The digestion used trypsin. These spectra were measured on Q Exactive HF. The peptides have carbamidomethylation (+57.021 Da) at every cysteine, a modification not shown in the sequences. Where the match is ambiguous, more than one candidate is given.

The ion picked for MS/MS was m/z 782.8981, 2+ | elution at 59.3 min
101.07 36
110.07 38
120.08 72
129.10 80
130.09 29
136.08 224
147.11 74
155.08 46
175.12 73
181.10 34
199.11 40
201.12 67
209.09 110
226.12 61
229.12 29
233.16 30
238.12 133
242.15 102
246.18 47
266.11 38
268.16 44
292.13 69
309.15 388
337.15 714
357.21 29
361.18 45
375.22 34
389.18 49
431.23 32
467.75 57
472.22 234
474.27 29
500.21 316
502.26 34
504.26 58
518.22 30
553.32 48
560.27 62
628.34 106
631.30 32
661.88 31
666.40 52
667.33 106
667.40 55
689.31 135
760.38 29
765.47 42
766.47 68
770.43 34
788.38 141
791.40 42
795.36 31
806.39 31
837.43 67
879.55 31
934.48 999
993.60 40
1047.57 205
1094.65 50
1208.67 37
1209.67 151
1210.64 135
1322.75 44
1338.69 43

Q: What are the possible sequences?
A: EPGAYLPGIYEEVK
Reliability: 99%
Next best: nothing close

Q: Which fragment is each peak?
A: y1 +K at 147.11, y2 +V at 246.18, y3 +E at 375.22, y4 +E at 504.26, y5 +Y at 667.33, y7 +GI at 837.43, y8 +P at 934.48, y8^2 at 467.75, y9 +L at 1047.57, y10 +Y at 1210.64, y12 +GA at 1338.69, b5 at 518.22, b6 +L at 631.30, y1-18 at 129.10, y1-17 at 130.09, y3-18 at 357.21, b2-18 at 209.09, b3-18 at 266.11, b4-18 at 337.15, b5-18 at 500.21, a2 at 199.11, int. PG at 155.08, int. EV-28 at 201.12, int. PGA at 226.12, int. EV at 229.12, int. LPG at 268.16, int. GAY at 292.13, int. PGAY at 389.18, int. YLPG at 431.23, int. PGAYL at 502.26, int. PGIYE at 560.27, int. PGIYEE at 689.31, imm Y at 136.08
Apparently also in the isolation window: AGIIDTNLVLHQLR (2+), giving y1 at 175.12, b3 at 242.15, y4 at 553.32, y5 at 666.40, y6 at 765.47, y10 at 1208.67